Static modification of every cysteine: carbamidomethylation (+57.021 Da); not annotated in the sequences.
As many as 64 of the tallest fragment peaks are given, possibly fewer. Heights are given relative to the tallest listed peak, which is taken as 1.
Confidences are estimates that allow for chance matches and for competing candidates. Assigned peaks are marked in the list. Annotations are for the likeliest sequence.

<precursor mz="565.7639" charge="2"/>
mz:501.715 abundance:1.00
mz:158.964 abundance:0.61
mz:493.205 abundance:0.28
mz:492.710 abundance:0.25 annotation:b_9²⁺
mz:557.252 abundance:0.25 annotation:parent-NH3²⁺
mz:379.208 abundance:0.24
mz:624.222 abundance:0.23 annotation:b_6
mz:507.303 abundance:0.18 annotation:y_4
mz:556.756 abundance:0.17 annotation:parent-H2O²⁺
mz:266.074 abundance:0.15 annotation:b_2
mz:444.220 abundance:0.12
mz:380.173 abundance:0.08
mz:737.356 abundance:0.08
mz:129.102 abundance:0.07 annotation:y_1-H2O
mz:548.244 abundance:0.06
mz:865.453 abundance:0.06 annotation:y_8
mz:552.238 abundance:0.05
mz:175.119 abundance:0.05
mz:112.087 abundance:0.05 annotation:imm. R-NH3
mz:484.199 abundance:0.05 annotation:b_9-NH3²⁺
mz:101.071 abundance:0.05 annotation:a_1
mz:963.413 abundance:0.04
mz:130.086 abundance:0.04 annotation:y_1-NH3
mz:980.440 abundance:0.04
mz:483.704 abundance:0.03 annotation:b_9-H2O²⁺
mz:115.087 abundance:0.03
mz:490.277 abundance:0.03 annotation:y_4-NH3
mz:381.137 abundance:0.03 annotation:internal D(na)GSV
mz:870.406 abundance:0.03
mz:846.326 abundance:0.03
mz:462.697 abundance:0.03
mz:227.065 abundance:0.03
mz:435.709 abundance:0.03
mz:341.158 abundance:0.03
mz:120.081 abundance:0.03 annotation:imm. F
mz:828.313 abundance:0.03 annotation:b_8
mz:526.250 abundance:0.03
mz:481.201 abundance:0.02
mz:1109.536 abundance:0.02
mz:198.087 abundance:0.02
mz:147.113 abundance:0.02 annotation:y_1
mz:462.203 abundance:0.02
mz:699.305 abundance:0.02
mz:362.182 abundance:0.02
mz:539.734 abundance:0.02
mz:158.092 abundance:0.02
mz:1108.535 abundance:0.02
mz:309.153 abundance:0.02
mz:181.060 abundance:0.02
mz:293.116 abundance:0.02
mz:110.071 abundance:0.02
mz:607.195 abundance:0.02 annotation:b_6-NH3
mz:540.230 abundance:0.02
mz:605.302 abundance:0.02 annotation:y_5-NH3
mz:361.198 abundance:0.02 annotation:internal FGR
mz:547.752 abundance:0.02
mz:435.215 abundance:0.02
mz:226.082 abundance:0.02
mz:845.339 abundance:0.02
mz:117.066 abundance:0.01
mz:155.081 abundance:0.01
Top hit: QDGSVDFGRK plus a sodium ion in place of a proton (+21.982 Da), site not determined (confidence 90%)
Protein match: Fibrinogen beta chain (Fgb, Q8K0E8)
Taxon: Mus musculus
Measured neutral mass: 1129.513 Da

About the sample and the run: The sample is from Mus musculus. Sample details: strain: CD1; material: plasma; extract: heparin-bound fraction; health: normal pancreas. Protein cleavage by trypsin. The mass spectrometer was Q Exactive.